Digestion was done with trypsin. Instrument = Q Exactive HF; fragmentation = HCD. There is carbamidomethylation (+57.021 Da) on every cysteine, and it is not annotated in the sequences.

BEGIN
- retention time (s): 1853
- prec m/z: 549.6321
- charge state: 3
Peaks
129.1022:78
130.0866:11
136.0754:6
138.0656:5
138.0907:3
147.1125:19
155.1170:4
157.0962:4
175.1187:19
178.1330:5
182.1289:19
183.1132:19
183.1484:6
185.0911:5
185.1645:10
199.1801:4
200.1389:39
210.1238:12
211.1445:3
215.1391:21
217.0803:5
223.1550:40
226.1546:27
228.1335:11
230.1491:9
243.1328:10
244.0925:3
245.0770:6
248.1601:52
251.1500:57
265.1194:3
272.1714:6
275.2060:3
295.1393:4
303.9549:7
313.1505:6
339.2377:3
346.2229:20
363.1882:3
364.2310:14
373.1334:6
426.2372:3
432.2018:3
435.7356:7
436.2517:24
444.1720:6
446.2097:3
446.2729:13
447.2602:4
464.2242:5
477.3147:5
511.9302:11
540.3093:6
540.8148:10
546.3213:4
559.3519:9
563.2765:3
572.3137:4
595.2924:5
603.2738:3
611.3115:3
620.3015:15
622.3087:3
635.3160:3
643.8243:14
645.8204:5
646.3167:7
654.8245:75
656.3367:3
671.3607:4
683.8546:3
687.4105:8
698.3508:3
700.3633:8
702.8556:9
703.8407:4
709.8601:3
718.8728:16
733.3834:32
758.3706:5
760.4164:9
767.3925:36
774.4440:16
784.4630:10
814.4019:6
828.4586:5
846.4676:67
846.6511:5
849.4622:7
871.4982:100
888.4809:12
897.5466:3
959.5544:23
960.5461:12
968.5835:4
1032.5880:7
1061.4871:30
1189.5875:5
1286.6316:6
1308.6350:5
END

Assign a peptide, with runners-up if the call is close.
* IPKPSRDELFTDTK 99%

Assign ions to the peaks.
129.1022 y1-H2O | 654.8245 y11 2+ | 248.1601 y2 | 767.3925 y13 2+ | 147.1125 y1 | 718.8728 y12 2+ | 130.0866 y1-NH3 | 511.9302 y13 3+ | 230.1491 y2-H2O | 700.3633 b12 2+ | 646.3167 y11-NH3 2+ | 183.1484 a2 | 645.8204 y11-H2O 2+ | 1308.6350 y11 | 211.1445 b2 | 363.1882 y3 | 698.3508 int PSRDEL | 339.2377 b3 | 709.8601 y12-H2O 2+ | 611.3115 y5
Likely co-fragmented peptide: HLIIGVSSDR (2+), giving 175.1187 y1 | 251.1500 b2 | 364.2310 b3 | 477.3147 b4 | 563.2765 y5 | 620.3015 y6 | 733.3834 y7 | 846.4676 y8 | 959.5544 y9